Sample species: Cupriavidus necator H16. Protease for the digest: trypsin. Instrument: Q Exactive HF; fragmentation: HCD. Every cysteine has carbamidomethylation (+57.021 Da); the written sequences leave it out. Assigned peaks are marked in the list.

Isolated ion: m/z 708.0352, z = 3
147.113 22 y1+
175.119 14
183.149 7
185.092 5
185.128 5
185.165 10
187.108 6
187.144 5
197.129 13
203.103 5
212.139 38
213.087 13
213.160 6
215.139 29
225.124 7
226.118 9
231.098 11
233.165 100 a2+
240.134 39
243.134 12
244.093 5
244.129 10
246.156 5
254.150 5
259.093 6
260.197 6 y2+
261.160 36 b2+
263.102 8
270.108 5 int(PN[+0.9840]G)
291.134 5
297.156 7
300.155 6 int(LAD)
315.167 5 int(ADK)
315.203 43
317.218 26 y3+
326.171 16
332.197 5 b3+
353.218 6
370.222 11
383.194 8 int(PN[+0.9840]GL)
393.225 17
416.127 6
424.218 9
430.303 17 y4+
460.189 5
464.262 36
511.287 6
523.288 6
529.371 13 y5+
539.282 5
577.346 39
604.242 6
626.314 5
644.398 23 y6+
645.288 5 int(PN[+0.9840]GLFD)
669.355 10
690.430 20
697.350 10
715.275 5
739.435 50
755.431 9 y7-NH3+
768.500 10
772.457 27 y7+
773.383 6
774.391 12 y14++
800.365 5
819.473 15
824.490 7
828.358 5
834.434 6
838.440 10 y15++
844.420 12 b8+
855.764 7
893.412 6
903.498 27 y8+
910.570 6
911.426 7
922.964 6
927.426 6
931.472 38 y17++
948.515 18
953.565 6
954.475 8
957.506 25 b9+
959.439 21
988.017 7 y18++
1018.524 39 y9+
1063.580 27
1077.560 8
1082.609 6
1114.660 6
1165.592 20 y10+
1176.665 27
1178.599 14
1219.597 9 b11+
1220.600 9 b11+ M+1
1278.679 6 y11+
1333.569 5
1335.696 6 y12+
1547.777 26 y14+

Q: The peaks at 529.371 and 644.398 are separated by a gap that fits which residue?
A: It works out to 115.027, which fits aspartate (D) (residue mass 115.027).

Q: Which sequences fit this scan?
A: FLADKPN[+0.9840]GLFDMQDVLGLK
Confidence: 0.95

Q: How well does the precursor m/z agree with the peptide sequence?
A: Theoretical m/z 708.0345; mass error +1.0 ppm.